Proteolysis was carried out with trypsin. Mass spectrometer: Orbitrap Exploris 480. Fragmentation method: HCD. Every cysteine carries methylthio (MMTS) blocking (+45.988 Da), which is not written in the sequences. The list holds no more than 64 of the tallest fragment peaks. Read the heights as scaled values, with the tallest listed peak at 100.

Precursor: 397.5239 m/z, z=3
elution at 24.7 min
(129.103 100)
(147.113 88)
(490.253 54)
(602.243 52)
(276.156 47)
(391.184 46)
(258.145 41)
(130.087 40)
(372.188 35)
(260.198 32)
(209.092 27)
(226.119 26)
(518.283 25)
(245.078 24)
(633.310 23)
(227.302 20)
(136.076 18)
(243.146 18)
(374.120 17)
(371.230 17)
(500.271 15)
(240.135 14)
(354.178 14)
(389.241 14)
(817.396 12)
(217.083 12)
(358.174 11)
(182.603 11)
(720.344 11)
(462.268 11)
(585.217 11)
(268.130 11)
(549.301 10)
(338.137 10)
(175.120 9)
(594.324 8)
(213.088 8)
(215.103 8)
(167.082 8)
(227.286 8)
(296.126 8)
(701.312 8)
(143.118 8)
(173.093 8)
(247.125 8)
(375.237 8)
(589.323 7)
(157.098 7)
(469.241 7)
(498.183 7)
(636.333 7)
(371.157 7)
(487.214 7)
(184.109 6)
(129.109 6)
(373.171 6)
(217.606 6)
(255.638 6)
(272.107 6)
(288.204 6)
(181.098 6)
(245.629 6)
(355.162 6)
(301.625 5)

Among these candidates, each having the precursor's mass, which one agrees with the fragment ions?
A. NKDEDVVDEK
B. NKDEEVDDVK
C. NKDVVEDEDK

Best fit: A

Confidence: 0.99
Peak annotations:
129.103 → y1-H2O
147.113 → y1
490.253 → y4
602.243 → b5
276.156 → y2
391.184 → y3
258.145 → y2-H2O
130.087 → y1-NH3
226.119 → b2-NH3
245.078 → int DE
243.146 → b2
217.083 → int DE-CO
358.174 → b3
585.217 → b5-NH3
215.103 → int DV
701.312 → b6
589.323 → y5
487.214 → b4
373.171 → y3-H2O
245.629 → y4²⁺
301.625 → b5²⁺